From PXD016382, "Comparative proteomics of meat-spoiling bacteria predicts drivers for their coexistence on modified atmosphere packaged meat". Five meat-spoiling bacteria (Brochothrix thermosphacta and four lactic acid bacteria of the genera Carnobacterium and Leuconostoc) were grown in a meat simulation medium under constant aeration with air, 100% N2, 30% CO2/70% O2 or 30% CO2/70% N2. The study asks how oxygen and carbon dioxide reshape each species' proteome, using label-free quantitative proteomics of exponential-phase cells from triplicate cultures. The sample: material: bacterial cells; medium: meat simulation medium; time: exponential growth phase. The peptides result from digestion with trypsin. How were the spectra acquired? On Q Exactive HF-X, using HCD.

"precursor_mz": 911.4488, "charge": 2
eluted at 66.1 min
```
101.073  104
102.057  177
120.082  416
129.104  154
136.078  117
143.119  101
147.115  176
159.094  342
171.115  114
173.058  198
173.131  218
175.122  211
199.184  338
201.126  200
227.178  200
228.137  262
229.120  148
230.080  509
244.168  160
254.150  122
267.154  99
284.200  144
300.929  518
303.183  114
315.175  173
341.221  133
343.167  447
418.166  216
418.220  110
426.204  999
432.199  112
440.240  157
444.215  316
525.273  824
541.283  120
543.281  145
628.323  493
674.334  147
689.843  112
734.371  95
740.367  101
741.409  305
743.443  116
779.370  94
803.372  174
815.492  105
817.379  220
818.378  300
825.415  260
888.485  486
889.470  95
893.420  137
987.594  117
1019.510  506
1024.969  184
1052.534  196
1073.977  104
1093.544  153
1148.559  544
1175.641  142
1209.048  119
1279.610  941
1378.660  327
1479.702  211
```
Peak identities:
175.122 y1 +R
303.183 y3 +GA
440.240 y4 +H
541.283 y5 +T
628.323 y6 +S
741.409 y7 +I
888.485 y8 +F
1019.510 y9 +M
1148.559 y10 +E
1279.610 y11 +M
1378.660 y12 +V
689.843 y12++
1479.702 y13 +T
740.367 y13++
825.415 y15++ +GL
173.058 b1 +[Carbamyl]-E
230.080 b2 +G
343.167 b3 +L
444.215 b4 +T
543.281 b5 +V
674.334 b6 +M
803.372 b7 +E
426.204 b4-H2O
525.273 b5-H2O
315.175 a3
143.119 int(GL-CO)
171.115 int(GL)
173.131 int(TV-CO)
201.126 int(TV)
102.057 imm(E)
120.082 imm(F)
Match: [Carbamyl]-EGLTVMEMFISTHGAR [0.90]
Elemental formula: C77H124N22O25S2
Calculated monoisotopic mass: 1820.8549 Da
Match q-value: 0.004